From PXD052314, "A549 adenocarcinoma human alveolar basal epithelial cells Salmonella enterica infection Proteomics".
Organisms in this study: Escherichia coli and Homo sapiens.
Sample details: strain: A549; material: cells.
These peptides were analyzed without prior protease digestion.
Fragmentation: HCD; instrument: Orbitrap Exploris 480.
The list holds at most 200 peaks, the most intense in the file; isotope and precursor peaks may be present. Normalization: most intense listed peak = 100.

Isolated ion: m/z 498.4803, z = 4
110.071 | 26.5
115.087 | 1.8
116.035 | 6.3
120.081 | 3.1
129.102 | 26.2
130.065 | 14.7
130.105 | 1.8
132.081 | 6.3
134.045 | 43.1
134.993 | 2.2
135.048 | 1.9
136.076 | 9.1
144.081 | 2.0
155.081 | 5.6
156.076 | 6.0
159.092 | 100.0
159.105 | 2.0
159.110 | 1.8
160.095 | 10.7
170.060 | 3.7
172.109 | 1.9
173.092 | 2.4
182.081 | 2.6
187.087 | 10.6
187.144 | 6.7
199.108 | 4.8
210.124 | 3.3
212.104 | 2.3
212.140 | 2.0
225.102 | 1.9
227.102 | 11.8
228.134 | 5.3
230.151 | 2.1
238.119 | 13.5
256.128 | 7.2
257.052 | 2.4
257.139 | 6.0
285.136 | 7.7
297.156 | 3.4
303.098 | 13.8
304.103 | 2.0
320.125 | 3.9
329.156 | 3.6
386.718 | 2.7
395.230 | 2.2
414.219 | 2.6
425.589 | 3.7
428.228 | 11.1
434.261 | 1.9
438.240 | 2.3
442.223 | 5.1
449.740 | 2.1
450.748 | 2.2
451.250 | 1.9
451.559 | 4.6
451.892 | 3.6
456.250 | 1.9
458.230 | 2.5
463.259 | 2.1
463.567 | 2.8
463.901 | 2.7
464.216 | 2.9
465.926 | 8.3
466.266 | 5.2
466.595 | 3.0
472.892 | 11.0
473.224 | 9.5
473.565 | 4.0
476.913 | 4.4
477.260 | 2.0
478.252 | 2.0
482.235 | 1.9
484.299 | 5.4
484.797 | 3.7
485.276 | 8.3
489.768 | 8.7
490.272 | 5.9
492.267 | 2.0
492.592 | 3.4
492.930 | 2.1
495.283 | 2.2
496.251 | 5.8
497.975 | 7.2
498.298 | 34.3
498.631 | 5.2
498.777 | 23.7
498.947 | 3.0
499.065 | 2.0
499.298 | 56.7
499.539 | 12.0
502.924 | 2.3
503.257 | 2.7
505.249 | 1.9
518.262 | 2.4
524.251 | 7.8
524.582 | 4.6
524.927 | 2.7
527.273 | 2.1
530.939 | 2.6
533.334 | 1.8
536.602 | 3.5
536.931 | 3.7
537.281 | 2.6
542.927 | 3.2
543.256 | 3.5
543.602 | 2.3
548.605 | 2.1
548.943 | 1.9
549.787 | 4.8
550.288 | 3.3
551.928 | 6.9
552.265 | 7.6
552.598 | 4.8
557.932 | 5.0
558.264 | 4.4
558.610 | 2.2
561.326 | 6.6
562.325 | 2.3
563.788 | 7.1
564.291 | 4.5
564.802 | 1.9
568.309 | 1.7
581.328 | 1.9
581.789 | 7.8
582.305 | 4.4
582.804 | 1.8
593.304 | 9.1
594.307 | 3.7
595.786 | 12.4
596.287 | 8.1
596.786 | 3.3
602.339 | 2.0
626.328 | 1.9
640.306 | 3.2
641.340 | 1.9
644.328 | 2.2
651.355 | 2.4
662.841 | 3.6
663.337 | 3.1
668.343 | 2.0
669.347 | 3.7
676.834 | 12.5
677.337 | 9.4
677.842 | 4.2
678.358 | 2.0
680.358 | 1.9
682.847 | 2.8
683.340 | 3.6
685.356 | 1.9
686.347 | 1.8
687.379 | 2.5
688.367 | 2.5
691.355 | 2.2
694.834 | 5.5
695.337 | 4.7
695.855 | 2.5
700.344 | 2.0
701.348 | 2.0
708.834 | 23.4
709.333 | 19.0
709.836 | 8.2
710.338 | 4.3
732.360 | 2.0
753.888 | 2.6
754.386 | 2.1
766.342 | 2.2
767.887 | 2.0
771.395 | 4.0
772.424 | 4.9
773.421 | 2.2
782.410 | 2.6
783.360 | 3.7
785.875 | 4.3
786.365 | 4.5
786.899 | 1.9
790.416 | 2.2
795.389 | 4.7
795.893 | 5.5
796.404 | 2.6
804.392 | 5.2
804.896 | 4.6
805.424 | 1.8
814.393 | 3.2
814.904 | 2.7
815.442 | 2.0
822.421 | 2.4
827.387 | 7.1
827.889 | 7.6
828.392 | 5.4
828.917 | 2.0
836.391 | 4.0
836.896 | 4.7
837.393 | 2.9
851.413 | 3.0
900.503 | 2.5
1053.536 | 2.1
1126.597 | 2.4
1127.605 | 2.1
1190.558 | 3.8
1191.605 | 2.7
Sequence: HFHRM(+15.99)EKAHPEPGTWD
Confidence: probable
Mods: oxidation on M5
Chemical formula: C88H123N27O25S
Calculated monoisotopic mass: 1989.8904 Da
Share of listed intensity explained: 34%
Backbone bonds with an ion: 7 of 15
From protein: Sulfotransferase 1A3 (SULT1A3, P0DMM9)
Position in protein: 141-156
Neutral mass: 1989.892 Da
Residues the ladder does not order: H3-H9, P10-E11, P12-G13
Labelled peaks: 134.045 = y1 +D, 320.125 = y2 +W, 464.216 = y15++++, 285.136 = b2 +HF, 1190.558 = b9, 595.786 = b9++, 708.834 = b11++ +PE, 472.892 = b11+++, 785.875 = b13++ +PG, 524.251 = b13+++, 836.391 = b14++ +T, 557.932 = b14+++, 116.035 = y1-H2O, 827.387 = b14-H2O++, 257.139 = a2, 238.119 = int PGT-H2O, 256.128 = int PGT, 110.071 = imm. H, 120.081 = imm. F, 159.092 = imm. W, 135.048 = y1 iso1, 160.095 = imm. W iso1, 473.224 = b11+++ iso1, 524.582 = b13+++ iso1, 558.264 = b14+++ iso1, 596.287 = b9++ iso1, 596.786 = b9++ iso2, 709.333 = b11++ iso1, 709.836 = b11++ iso2, 710.338 = b11++ iso3, 827.889 = b14-H2O++ iso1, 828.392 = b14-H2O++ iso2, 836.896 = b14++ iso1, 837.393 = b14++ iso2